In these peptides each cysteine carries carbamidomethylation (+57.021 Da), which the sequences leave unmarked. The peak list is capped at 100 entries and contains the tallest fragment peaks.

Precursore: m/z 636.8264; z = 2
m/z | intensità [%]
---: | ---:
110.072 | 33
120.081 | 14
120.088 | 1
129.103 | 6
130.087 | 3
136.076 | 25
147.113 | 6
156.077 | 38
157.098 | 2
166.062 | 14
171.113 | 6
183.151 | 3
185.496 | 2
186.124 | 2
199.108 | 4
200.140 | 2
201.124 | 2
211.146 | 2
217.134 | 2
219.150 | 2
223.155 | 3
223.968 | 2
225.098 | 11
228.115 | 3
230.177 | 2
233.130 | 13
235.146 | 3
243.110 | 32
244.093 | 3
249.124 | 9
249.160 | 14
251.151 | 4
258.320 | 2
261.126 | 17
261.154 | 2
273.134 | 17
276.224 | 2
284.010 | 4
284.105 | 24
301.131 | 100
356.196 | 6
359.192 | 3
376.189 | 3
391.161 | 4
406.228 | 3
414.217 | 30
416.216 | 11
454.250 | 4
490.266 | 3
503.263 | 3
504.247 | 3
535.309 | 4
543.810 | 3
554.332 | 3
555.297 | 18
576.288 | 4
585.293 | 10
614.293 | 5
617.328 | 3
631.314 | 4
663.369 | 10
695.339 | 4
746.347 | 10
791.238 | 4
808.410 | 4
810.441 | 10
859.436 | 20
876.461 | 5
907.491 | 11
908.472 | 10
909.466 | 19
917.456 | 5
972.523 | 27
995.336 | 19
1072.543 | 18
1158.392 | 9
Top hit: YHIIDQFLSH 0.99
Chemical formula: C60H85N15O16
Error: +6.6 ppm
Matched intensity: 56%
From protein: Protein tyrosine phosphatase domain-containing protein 1 (PTPDC1, A2A3K4)
Species: Homo sapiens
Observed mass: 1271.638 Da
Order not fixed by the main ion series: none
Annotated peaks: b2 at 301.131, y1 at 156.077, Imm-H at 110.072, y2 at 243.110, b3 at 414.217, y8 at 972.523, Imm-Y at 136.076, y7 at 859.436, y9++ at 555.297, a2 at 273.134, Imm-F at 120.081, y2-H2O at 225.098, y6 at 746.347, y3 at 356.196, b7 at 917.456, y5-NH3 at 614.293, internal-HI at 251.151, y5 at 631.314, internal-DQF at 391.161, internal-IDQF at 504.247, y4 at 503.263, internal-DQ at 244.093, internal-HI-CO at 223.155, internal-LS at 201.124

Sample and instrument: Sample source (organism): Homo sapiens. Fragmentation was carried out by HCD.